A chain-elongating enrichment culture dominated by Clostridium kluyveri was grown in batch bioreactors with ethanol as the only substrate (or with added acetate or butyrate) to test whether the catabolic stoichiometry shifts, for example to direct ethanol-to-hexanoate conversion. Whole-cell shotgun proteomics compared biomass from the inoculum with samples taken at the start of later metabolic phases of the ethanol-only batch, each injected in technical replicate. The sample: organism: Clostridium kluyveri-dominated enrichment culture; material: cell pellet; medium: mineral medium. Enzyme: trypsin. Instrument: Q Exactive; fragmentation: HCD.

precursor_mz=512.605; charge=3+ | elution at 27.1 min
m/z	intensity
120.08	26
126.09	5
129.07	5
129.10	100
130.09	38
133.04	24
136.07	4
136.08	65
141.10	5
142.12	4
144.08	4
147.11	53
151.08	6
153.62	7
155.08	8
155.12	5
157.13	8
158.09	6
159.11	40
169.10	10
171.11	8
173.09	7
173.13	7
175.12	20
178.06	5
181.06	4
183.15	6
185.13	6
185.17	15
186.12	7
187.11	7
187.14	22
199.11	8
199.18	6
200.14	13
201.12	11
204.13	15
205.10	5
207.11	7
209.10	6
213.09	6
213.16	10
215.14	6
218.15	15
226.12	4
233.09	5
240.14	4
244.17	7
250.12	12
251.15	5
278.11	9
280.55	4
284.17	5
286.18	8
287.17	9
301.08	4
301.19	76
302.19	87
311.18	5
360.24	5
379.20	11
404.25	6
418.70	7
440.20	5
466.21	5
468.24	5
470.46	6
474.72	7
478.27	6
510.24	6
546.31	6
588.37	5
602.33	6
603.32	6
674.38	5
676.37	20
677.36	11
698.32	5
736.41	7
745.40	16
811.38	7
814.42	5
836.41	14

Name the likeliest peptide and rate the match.
KGAYNYNHALSVAK - 99%

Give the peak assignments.
y1-H2O = 129.10, y1-NH3 = 130.09, immonium Y = 136.08, y1 = 147.11, y3++ = 159.11, b2-NH3 = 169.10, b2 = 186.12, y2-H2O = 200.14, y2-NH3 = 201.12, y2 = 218.15, b3-NH3 = 240.14, y6-NH3++ = 286.18, y4 = 404.25, b8-NH3++ = 466.21, b8++ = 474.72, b9++ = 510.24, y6 = 588.37, b7 = 811.38

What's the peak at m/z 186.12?
m/z 186.12: b2, the first 2 residues (KG), charge 1+.